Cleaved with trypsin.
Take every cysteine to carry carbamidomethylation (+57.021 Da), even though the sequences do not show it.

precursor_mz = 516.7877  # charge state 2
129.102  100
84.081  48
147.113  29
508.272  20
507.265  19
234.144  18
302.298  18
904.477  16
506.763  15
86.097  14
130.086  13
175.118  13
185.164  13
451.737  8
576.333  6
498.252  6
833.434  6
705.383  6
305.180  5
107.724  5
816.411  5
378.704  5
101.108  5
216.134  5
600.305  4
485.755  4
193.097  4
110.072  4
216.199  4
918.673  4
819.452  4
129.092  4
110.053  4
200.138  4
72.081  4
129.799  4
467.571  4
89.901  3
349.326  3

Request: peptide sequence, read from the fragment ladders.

Charge 2+ and m/z 516.7877 put the neutral mass of the precursor at 1031.561 Da.

y ladder, starting at 19.018 for water plus a proton, read from the C-terminus:
y1 147.113: +128.095 = K
y2 234.144: +87.031 = S
y3 305.180: +71.036 = A
y? 576.333: +271.153 = a gap of unknown composition
y? 705.383: +129.050 = E
y? 833.434: +128.051 = Q
y? 904.477: +71.043 = A
From: last y ion; to: whole peptide (MH+); difference: 128.09 = K

Putting the steps together: KAQE<gap 271.153>ASK. This is not a full sequence.

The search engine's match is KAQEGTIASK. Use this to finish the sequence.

271.153 Da is GTI, whose residues add up to 271.153.
Whole peptide: calculated 1031.561 Da, measured 1031.561.

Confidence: confident, 99%
Ions assigned:
84.081	imm(K-NH3)
86.097	imm(L/I)
101.108	a1
129.102	y1-H2O
130.086	y1-NH3
147.113	y1
200.138	b2
216.134	y2-H2O
234.144	y2
305.180	y3
508.272	precursor-NH3^2+
576.333	y6
705.383	y7
816.411	y8-NH3
833.434	y8
904.477	y9